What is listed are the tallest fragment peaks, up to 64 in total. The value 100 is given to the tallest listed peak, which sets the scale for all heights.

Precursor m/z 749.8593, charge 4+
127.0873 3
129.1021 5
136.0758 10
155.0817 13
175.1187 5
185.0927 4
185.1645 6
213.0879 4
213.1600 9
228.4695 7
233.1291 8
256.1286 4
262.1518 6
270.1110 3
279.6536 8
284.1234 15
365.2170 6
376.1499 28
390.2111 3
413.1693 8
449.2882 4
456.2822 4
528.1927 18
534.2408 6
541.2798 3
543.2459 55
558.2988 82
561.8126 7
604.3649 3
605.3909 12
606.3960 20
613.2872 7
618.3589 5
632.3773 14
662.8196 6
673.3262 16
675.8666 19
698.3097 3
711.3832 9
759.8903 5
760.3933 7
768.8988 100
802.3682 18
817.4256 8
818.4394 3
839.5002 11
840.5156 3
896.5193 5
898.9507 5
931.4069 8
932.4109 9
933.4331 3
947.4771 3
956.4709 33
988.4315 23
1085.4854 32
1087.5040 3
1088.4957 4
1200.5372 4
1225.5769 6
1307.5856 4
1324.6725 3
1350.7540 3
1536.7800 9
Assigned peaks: 175.1187 = y1 | 262.1518 = y2 | 390.2111 = y3 | 558.2988 = y5 | 279.6536 = y5²⁺ | 673.3262 = y6 | 802.3682 = y7 | 931.4069 = y8 | 988.4315 = y9 | 1085.4854 = y10 | 543.2459 = y10²⁺ | 213.1600 = b2 | 449.2882 = b4 | 605.3909 = b5 | 839.5002 = b7 | 896.5193 = b8 | 561.8126 = b10²⁺ | 618.3589 = b11²⁺ | 675.8666 = b12²⁺ | 711.3832 = b13²⁺ | 1536.7800 = b14 | 768.8988 = b14²⁺ | 817.4256 = b15²⁺ | 898.9507 = b16²⁺ | 956.4709 = b17²⁺ | 534.2408 = y10-H2O²⁺ | 759.8903 = b14-H2O²⁺ | 760.3933 = b14-NH3²⁺ | 185.1645 = a2 | 127.0873 = int(GP-CO) | 155.0817 = int(GP) | 185.0927 = int(DP-CO) | 213.0879 = int(DP) | 270.1110 = int(DPG) | 284.1234 = int(GPE) | 376.1499 = int(DPY) | 413.1693 = int(PGEE) | 528.1927 = int(PGEED) | 136.0758 = Imm-Y | 932.4109 = y8 M+1
Proposed sequence: VLVHRPHGPELDADPYDPGEEDPAQSR 99%
Modifications: none; Calculated mass: 2995.4060 Da; Precursor mass error: +0.7 ppm; Bond coverage: 21 of 26; Source protein: Nucleolar complex protein 4 homolog (NOC4L, Q9BVI4); Position in protein: 403-429; Neutral mass: 2995.408 Da; Order taken from the database: V1-L2, V3-H4, P6-H7, P9-E10, P23-A24

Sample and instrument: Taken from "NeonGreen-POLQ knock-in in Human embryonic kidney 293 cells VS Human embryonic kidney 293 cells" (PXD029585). The sample was sourced from Homo sapiens. Conditions of this sample: strain: HEK-293T; material: nuclear extract; extract: mNeonGreen-Trap immunoprecipitation. The protein sample was treated with trypsin for digestion. The instrument was Orbitrap Exploris 480, and the fragmentation method was HCD.